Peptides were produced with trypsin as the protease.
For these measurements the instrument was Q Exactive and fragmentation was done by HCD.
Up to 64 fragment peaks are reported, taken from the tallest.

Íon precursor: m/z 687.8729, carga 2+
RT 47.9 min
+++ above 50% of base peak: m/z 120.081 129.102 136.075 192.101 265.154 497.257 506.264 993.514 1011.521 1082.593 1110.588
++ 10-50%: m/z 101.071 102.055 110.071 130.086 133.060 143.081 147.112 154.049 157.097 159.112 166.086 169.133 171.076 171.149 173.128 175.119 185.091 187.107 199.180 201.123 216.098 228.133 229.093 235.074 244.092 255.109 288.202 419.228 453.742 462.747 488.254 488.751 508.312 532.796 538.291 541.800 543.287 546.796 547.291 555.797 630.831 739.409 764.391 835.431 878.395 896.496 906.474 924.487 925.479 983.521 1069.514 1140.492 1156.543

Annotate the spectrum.
immonium Q 101.07
immonium F 120.08
a2 157.10
int(SV-28) 159.11
y1 166.09
b2 185.09
int(SV) 187.11
int(QS) 216.10
y2 265.15
b9-18^2+ 453.74
b9^2+ 462.75
b10-18^2+ 497.26
b10^2+ 506.26
b5 543.29
b11-18^2+ 546.80
b11^2+ 555.80
b7 739.41
a9 896.50
b9-18 906.47
b9 924.49
a10 983.52
b10-18 993.51
b10 1011.52
a11 1082.59
b11 1110.59

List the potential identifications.
SPTTRPVGQSVVF, 99%

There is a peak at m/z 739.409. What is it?
The annotation at m/z 739.409 is b7, which stands for the first 7 residues (SPTTRPV), charge 1+.